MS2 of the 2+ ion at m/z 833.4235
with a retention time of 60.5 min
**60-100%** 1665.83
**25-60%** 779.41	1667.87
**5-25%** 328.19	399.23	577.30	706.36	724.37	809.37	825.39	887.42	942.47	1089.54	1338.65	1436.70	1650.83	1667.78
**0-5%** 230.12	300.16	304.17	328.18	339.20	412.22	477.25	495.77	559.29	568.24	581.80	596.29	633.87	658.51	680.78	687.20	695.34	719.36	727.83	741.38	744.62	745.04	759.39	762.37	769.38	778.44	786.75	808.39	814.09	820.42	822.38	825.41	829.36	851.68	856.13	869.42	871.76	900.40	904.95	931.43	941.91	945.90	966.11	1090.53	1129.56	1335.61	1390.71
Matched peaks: 779.41: y7 | 942.47: y8 | 1089.54: y9 | 1436.70: y12 | 230.12: b2 | 577.30: b5 | 724.37: b6 | 887.42: b7 | 762.37: y7-NH3 | 412.22: b4-H2O | 559.29: b5-H2O | 706.36: b6-H2O | 869.42: b7-H2O | 1665.83: prec
Best candidate: TQVTFFYPSGLSYR (good)
Modifications: none; Elemental formula: C79H112N18O22; Mass error: +7.6 ppm; Matched intensity: 50%; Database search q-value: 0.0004; From protein: Integrin subunit alpha M (ITGAM, A0AAA9TSI5); Order taken from the database: T1-Q2, V3-F5, P8-R14

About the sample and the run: The sample was taken from Bos taurus. Recorded for this sample: material: feces; setting: rewilded free-ranging herd, forest and coastal foraging; extract: microbial cell protein, in-gel tryptic digest. The protease here was trypsin. The instrument used was timsTOF Pro.